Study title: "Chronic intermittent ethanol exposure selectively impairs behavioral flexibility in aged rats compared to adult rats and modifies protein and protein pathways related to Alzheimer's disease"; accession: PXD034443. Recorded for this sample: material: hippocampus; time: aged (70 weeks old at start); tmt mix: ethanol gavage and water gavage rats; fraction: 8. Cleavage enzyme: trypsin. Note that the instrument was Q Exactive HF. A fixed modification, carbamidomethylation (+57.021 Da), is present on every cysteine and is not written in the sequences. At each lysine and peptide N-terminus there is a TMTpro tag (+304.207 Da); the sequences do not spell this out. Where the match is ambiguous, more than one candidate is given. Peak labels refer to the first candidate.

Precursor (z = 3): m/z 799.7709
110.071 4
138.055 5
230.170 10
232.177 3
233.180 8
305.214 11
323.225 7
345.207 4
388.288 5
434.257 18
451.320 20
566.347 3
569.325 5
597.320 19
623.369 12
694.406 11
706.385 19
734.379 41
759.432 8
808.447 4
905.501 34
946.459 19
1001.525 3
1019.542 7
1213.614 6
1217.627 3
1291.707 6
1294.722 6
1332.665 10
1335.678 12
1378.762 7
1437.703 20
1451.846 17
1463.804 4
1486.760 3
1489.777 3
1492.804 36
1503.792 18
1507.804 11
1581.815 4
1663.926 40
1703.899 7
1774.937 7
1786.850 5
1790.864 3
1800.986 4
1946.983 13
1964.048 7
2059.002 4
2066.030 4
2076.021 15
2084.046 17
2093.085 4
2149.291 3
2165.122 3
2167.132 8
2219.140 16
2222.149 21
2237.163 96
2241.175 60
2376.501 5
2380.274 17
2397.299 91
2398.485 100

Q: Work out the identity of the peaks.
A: y1 = 451.320, y2 = 566.347, y3 = 623.369, y4 = 694.406, y5 = 808.447, y6 = 905.501, y7 = 1019.542, y8 = 1451.846, y10 = 1663.926, y11 = 1800.986, y12 = 1964.048, b1 = 434.257, b2 = 597.320, b3 = 734.379, b5 = 946.459, b6 = 1378.762, b7 = 1492.804, b9 = 1703.899, b10 = 1774.937, b12 = 1946.983, y7-H2O = 1001.525, a2 = 569.325, a3 = 706.385, precursor = 2397.299, int PDKN = 759.432, immonium H = 110.071, tag ion = 305.214

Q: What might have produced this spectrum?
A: EYHPDKNPNAGDK (confidence 0.99)

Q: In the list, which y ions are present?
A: y1, y2, y3, y4, y5, y6, y7, y8, y10, y11 and y12.